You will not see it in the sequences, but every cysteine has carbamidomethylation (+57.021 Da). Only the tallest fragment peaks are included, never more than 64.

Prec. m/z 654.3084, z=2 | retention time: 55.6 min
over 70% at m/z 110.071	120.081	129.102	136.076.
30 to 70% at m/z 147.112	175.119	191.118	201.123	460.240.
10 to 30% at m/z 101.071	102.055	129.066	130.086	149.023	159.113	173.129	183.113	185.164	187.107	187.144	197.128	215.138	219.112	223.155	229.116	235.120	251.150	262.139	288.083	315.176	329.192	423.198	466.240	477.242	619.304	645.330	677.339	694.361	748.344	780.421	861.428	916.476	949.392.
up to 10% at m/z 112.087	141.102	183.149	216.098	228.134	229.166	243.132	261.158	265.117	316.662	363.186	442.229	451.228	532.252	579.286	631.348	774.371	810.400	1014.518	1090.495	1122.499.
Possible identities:
1. AFYTMPHPTDK 99%
PTMs: none
Calculated monoisotopic mass: 1306.6016 Da
Precursor mass error: +0.5 ppm
Share of listed intensity explained: 43%
Backbone bonds with an ion: 5 of 10
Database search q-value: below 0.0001
Source protein: Aspartate--tRNA ligase, cytoplasmic (G4VJ11)
Protein's organism: Schistosoma mansoni
Measured neutral mass: 1306.602 Da
Residues the ladder does not order: A1-F2, Y3-H7
Interpreted peaks: 110.071 is imm H | 120.081 is imm F | 129.102 is y1-H2O+ | 130.086 is y1-NH3+ | 136.076 is imm Y | 147.112 is y1+ | 191.118 is a2+ | 219.112 is b2+ | 262.139 is y2+ | 363.186 is y3+ | 442.229 is y4-H2O+ | 460.240 is y4+ | 579.286 is y5-H2O+

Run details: The sample was obtained from Schistosoma mansoni. Conditions of this sample: material: male posterior third (back end); time: adult, 45 days after mouse infection; sex: male. Proteins were cut into peptides with trypsin.